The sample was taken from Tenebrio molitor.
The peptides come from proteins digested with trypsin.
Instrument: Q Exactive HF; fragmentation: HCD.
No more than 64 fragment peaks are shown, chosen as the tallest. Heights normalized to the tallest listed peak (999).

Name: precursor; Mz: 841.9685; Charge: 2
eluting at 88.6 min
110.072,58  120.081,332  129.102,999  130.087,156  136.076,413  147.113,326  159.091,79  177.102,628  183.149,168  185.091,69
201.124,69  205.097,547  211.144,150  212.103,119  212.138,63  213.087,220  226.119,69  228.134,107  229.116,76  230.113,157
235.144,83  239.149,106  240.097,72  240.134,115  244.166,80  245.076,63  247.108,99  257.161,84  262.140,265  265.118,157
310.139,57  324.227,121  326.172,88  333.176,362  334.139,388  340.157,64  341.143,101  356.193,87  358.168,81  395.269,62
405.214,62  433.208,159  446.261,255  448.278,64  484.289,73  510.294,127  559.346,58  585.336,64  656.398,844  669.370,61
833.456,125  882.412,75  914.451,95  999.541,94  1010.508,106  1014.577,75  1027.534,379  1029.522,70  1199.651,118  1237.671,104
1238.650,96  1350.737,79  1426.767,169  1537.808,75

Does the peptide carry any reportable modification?
No modification to report.

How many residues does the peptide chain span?
Length: 16 residues.

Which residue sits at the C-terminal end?
K, lysine.

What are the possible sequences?
KQGGLGQMNIPLLADK
P(correct): 99%

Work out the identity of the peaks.
129.102 = y1-H2O | 130.087 = y1-NH3 | 147.113 = y1 | 228.134 = int GGL | 239.149 = b2-H2O | 240.134 = b2-NH3 | 257.161 = b2 | 262.140 = y2 | 324.227 = int IPL | 333.176 = y3 | 356.193 = int QGGL | 446.261 = y4 | 484.289 = b5 | 510.294 = int PLLAD | 559.346 = y5 | 656.398 = y6 | 669.370 = b7 | 833.456 = parent-NH3++ | 914.451 = b9 | 999.541 = a10 | 1010.508 = b10-NH3 | 1027.534 = b10 | 1199.651 = y11 | 1237.671 = b12 | 1426.767 = y14 | 1537.808 = y15-NH3

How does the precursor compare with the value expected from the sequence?
The m/z should be 841.9665 in theory, so the error is +2.3 ppm.

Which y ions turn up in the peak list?
y1, y2, y3, y4, y5, y6, y11 and y14.